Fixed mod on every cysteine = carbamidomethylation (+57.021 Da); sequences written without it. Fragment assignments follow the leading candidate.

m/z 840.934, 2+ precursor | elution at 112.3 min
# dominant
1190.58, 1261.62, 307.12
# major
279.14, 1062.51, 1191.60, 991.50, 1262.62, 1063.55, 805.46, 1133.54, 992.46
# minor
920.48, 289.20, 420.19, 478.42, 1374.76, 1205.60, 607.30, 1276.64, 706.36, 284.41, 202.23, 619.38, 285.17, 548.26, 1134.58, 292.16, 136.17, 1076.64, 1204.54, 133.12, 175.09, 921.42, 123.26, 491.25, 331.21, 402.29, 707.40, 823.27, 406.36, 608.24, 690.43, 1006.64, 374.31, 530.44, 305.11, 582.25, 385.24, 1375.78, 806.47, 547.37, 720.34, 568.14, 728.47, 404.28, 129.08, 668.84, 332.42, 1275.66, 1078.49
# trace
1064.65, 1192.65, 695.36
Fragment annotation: [(136.17, "Imm-Y"), (175.09, "y1"), (279.14, "a2"), (307.12, "b2"), (331.21, "y3"), (420.19, "b3"), (491.25, "b4"), (548.26, "b5"), (607.30, "y5"), (619.38, "b6"), (690.43, "b7"), (706.36, "y6"), (805.46, "y7"), (806.47, "y7 M+1"), (920.48, "y8"), (921.42, "y8 M+1"), (991.50, "y9"), (992.46, "y9 M+1"), (1062.51, "y10"), (1063.55, "y10 M+1"), (1133.54, "y11"), (1134.58, "y11 M+1"), (1190.58, "y12"), (1191.60, "y12 M+1"), (1261.62, "y13"), (1262.62, "y13 M+1"), (1374.76, "y14"), (1375.78, "y14 M+1")]
Peptide matches:
  (ac)-TYLAGAAADVVEFGVR | 80%
Neutral mass: 1679.853 Da

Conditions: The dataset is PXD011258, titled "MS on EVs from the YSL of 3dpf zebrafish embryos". The biological source of the sample is Danio rerio. Sample conditions: material: extracellular vesicles. The proteins were cleaved with trypsin. Fragmentation was carried out by HCD, with LTQ Orbitrap as the instrument. Expect fragment mass errors of up to 0.5 m/z.